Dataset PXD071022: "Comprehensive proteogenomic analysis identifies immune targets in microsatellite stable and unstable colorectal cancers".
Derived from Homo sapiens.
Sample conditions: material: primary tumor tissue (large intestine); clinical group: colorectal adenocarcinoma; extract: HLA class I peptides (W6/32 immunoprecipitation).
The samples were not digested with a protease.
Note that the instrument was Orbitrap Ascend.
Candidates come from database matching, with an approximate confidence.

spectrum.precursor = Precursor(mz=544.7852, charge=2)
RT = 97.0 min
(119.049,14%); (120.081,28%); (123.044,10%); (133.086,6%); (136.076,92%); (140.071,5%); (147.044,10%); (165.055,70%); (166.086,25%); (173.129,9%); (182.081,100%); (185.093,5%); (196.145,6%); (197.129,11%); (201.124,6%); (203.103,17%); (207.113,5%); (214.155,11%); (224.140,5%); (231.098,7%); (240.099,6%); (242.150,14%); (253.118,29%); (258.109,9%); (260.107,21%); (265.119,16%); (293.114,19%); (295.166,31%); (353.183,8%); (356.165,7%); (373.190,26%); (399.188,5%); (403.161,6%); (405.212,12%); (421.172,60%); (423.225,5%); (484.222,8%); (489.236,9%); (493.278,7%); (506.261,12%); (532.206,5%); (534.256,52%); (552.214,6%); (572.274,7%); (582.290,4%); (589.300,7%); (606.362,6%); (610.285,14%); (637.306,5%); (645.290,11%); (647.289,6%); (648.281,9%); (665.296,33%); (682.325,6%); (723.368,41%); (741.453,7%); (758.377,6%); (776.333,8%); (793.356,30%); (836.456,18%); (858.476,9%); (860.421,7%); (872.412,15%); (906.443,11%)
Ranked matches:
1. TEELHIISF	very strong
Formula: C50H77N11O16
Share of listed intensity explained: 19%
Backbone bonds with an ion: 5 of 8
Peak labels: 120.081 [imm. F], 166.086 [y1+], 203.103 [a2+], 231.098 [b2+], 253.118 [y2+], 353.183 [b6-H2O++], 582.290 [a5+], 610.285 [b5+], 723.368 [b6+], 836.456 [b7+], 858.476 [y7+]